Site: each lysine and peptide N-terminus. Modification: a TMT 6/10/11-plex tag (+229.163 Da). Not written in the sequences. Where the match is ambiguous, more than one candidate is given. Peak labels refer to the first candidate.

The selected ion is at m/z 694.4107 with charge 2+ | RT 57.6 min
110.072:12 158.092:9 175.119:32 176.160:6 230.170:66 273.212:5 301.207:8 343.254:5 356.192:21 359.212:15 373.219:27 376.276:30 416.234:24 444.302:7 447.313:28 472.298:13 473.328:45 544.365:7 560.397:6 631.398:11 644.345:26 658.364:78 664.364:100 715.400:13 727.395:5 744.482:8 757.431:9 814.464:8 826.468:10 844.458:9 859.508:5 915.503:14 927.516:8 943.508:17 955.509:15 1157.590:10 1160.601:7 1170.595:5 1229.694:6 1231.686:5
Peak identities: 376.276: y_1 +K, 473.328: y_2 +P, 544.365: y_3 +A, 631.398: y_4 +S, 744.482: y_5 +L, 859.508: y_6 +D, 301.207: b_1 +A, 416.234: b_2 +D, 644.345: b_4 +ID, 757.431: b_5 +L, 844.458: b_6 +S, 915.503: b_7 +A, 273.212: a_1, 230.170: whole tag
Candidates:
#1 ADIDLSAPK, 0.99
Modifications: only the fixed ones; Elemental formula: C56[13C]8H108N12[15N]2O19; Explained intensity: 36%; Precursor neutral mass: 1386.807 Da

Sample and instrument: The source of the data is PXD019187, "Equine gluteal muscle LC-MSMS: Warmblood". In terms of species, the sample is from Equus caballus. Conditions of this sample: strain: Warmblood; material: gluteus medius muscle; mixed groups: myofibrillar myopathy and control horses in one TMT10 set; extract: RIPA buffer protein extract, tryptic peptides. Proteolytic enzyme: trypsin. What were the spectra measured on? Q Exactive HF.